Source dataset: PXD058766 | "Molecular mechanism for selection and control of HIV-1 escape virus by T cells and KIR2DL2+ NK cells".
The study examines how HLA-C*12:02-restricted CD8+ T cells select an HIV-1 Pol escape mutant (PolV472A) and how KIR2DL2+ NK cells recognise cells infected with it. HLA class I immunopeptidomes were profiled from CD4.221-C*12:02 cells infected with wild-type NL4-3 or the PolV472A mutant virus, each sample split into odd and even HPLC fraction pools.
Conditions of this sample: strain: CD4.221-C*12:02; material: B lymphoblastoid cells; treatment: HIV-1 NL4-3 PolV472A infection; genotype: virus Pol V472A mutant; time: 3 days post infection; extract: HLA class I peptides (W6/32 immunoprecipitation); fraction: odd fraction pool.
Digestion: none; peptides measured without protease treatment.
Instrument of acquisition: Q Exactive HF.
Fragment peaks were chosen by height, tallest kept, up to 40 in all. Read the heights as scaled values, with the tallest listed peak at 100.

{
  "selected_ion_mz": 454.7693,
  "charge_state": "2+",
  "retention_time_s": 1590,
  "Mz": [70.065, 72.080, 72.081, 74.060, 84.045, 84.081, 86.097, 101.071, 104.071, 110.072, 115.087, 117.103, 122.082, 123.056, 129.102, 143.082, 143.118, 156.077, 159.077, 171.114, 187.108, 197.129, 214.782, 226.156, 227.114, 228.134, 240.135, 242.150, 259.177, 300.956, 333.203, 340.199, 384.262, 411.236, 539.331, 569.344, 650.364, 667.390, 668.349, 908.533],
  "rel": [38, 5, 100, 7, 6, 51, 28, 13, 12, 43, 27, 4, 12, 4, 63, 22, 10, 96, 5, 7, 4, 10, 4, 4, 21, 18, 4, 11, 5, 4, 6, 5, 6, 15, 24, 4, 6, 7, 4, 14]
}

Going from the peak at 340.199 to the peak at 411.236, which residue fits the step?
The difference is 71.037, which corresponds to alanine (A), residue mass 71.037.

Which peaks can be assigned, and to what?
| m/z | ion |
|---|---|
| 156.077 | y(1) +H |
| 227.114 | y(2) +A |
| 340.199 | y(3) +I |
| 411.236 | y(4) +A |
| 539.331 | y(5) +K |
| 667.390 | y(6) +Q |
| 143.082 | b(2) +AA |
| 242.150 | b(3) +V |
| 569.344 | b(6) +QKA |
| 650.364 | y(6)-NH3 |
| 333.203 | b(7)-NH3^2 |
| 115.087 | a(2) |
| 908.533 | precursor |
| 143.118 | internal AV-CO |
| 171.114 | internal AV |
| 228.134 | internal VQ |
| 384.262 | internal KAIA |
| 72.081 | imm. V |
| 84.045 | imm. Q-NH3 |
| 84.081 | imm. K-NH3 |
| 86.097 | imm. L/I |
| 101.071 | imm. Q |
| 110.072 | imm. H |

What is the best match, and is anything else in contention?
AAVQKAIAH
Conf.: firm

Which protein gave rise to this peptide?
Guanylate-binding protein 1 (GBP1, P32455, Homo sapiens), residues 326 to 334 (other genes whose proteins hold it: 2).